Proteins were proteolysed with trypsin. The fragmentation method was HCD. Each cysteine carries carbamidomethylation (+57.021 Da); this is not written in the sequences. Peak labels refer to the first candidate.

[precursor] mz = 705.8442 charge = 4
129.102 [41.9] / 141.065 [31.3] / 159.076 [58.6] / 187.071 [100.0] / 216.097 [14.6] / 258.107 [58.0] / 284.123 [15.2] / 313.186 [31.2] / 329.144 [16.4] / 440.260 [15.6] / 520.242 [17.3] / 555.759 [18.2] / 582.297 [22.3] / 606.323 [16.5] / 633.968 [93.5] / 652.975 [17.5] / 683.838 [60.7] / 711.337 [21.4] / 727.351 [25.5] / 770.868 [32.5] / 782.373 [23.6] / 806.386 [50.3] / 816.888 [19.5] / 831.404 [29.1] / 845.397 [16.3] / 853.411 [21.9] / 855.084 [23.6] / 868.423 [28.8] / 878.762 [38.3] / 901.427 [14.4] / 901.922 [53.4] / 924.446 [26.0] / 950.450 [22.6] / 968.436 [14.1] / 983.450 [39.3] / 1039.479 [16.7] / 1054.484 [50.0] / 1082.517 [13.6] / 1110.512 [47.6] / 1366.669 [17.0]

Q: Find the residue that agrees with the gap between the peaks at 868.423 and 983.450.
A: A residue mass of 115.027, that of asparagine (N) with deamidation, matches the observed gap of 115.027.

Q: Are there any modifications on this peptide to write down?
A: Yes. Present: deamidation on N21.

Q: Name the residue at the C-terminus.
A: K, that is, lysine.

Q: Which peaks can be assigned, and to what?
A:
- b_2, 187.071
- y_13++, 683.838
- a_2, 159.076
- b_3, 258.107
- y_16++, 806.386
- y_10, 1054.484
- b_12, 1110.512
- y_1-H2O, 129.102
- y_9, 983.450
- y_27+++, 878.762
- y_15++, 770.868
- internal-PSK, 313.186
- y_25+++, 831.404
- y_8, 868.423
- y_14++, 727.351
- y_26+++, 855.084
- b_8, 782.373
- b_12++, 555.759
- b_11++, 520.242
- y_13, 1366.669
- b_11, 1039.479
- b_4, 329.144
- y_4, 440.260
- internal-PGE, 284.123
- b_10, 968.436
- a_12, 1082.517

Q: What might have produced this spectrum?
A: GEAAAERPGEAAVASSPSKAN(deam)GQENGHVK (90%); else GEAAAERPGEAAVASSPSKANGQEN(deam)GHVK (10%)

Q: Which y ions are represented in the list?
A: y4, y8, y9, y10, y13, y14, y15, y16, y25, y26 and y27.

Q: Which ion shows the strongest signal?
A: The signal at m/z 187.071 corresponds to b_2, namely the first 2 residues (GE), charge 1+.